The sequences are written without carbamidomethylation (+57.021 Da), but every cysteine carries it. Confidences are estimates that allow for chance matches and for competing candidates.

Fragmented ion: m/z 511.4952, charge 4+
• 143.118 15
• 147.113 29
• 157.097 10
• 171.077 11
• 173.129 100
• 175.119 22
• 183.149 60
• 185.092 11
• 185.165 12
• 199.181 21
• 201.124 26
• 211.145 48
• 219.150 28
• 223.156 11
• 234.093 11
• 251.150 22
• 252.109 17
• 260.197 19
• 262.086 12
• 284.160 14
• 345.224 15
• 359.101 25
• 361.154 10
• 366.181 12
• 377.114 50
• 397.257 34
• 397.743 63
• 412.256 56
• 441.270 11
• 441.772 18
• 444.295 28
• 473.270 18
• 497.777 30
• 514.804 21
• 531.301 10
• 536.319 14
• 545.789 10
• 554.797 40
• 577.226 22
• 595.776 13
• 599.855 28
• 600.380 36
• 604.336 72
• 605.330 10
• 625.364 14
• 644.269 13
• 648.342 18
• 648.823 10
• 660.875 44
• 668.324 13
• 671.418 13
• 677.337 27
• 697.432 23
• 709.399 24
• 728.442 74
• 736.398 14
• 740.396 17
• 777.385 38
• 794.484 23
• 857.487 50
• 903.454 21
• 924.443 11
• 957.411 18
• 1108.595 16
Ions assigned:
147.113  y1
260.197  y2
397.257  y3
625.364  y5
740.396  y6
903.454  y7
648.823  y11²⁺
677.337  y12²⁺
201.124  b2
361.154  b3
577.226  b5
668.324  y12-H2O²⁺
173.129  a2
359.101  int(CTD-H2O)
377.114  int(CTD)
Suggested sequence: SLCTDLGAANHYDLDHLK (very high)
Modified residues: only the fixed ones; Molecular formula: C87H135N25O30S; Intensity explained: 26%; Cleavages seen: 11 of 17; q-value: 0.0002; From protein: adenosine kinase (FUG_LOCUS245057, A0A4U9ETQ3); Neutral mass: 2041.952 Da
Apparently also in the isolation window: LPLVGGHEGAGVVVAR (3+, m/z 510.96): y1 175.119, b2 211.145, y3 345.224, y4 444.295, y6 600.380, y7 671.418, y8 728.442, y9 857.487

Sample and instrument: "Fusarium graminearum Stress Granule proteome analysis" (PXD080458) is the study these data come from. The sample was obtained from Fusarium graminearum. Sample conditions: extract: stress granule-enriched fraction. The peptides come from proteins digested with trypsin. Acquisition was done on Q Exactive.